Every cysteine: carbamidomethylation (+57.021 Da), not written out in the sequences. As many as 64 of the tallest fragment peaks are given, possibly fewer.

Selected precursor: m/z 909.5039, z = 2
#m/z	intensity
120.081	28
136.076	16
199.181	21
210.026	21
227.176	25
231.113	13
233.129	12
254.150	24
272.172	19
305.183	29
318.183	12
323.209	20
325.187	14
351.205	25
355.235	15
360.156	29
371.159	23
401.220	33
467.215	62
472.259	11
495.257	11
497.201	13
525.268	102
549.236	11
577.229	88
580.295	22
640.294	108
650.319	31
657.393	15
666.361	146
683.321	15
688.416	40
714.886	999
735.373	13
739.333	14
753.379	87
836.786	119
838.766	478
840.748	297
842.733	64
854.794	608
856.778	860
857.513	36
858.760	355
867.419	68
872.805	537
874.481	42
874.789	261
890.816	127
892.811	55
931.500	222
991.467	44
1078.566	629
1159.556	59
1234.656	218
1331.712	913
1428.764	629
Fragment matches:
y2 +PR 272.172
y6 688.416
y8 +GE 874.481
y9 +G 931.500
y10 +F 1078.566
y12 +GV 1234.656
y13 +P 1331.712
y13++ 666.361
y14 +P 1428.764
y14++ 714.886
b2 +II 227.176
a2 199.181
int PGV 254.150
int AVF 318.183
int PPGV 351.205
int PGVF 401.220
F immonium 120.081
Y immonium 136.076
Candidate: IIYPPGVFGGEAVFVPR
Probability correct: 99%
PTMs: none
Formula: C89H132N20O21
Precursor mass error: +3.1 ppm
Intensity explained: 46%
Cleavages seen: 9 of 16
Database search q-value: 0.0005
Protein match: carotenoid 9,10-dioxygenase (CHLRE_03g149650v5, A8J2Q9)
Species: Chlamydomonas reinhardtii
Order not shown by the fragments: G6-V7, G10-E11, A12-V15, P16-R17

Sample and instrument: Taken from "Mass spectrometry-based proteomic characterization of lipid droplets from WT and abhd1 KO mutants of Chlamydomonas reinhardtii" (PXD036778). The specimen is from Chlamydomonas reinhardtii. Conditions of this sample: material: isolated lipid droplets; treatment: nitrogen starvation; genotype: abhd1-1 knockout. Proteins were proteolysed with trypsin. Acquisition instrument: Q Exactive HF.